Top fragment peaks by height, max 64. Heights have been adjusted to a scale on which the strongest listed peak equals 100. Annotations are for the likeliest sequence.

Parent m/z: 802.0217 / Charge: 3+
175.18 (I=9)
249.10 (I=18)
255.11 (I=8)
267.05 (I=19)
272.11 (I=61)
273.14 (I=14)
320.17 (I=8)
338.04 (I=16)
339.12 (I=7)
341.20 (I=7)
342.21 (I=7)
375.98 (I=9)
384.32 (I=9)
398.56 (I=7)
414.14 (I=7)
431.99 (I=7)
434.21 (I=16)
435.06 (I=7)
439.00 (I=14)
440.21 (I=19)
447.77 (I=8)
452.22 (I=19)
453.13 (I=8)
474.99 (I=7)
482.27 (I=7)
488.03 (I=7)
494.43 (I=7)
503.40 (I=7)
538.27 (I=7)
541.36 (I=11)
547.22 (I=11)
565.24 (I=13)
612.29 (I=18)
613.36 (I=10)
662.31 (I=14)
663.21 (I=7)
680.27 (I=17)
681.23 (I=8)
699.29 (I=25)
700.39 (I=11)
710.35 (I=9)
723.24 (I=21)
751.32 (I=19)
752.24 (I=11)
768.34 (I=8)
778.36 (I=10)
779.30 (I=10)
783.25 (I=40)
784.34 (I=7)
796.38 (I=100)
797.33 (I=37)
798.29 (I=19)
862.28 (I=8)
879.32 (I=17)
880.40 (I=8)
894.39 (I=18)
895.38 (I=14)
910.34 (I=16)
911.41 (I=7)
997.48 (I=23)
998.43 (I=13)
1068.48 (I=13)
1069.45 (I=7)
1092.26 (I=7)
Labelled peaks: {"y1": 175.18, "b2-H2O": 249.10, "y2-NH3": 255.11, "b2": 267.05, "y2": 272.11, "b3": 338.04, "y3-H3PO4": 341.20, "b4-H2O": 434.21, "y3": 439.00, "y4-H3PO4 or b8²⁺": 440.21, "y8²⁺": 447.77, "b4": 452.22, "b4 isotope": 453.13, "y4": 538.27, "y5-H3PO4": 541.36, "b5": 565.24, "y6-H3PO4": 612.29, "y6-H3PO4 isotope": 613.36, "b6-H2O": 662.31, "b6": 680.27, "b6 isotope": 681.23, "y7-H3PO4 or b14²⁺": 699.29, "y6": 710.35, "b7": 751.32, "b7 isotope": 752.24, "y16-H3PO4²⁺": 778.36, "y7": 797.33, "y7 isotope": 798.29, "b8-NH3": 862.28, "b8": 879.32, "b8 isotope": 880.40, "y8": 894.39, "y10-H3PO4": 997.48, "y10-H3PO4 isotope": 998.43, "y11-H3PO4": 1068.48}
Peptide call: EHANIDAQSGSQASNPSATVS(ph)PR, near certain, 98%
Calculated mass: 2403.0452 Da
Precursor mass error: -0.8 ppm
Intensity explained: 59%
Order not shown by the fragments: E1-H2, S9-N15, A18-T19

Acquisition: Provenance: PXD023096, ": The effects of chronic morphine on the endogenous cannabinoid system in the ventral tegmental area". Origin (species): Rattus norvegicus. Sample details: strain: Sprague Dawley; material: ventral tegmental area tissue; extract: RIPA lysate, SDS-PAGE in-gel trypsin digest. Tandem mass spectra were obtained on Orbitrap Fusion Lumos. Fragment m/z values are accurate only to about 0.5.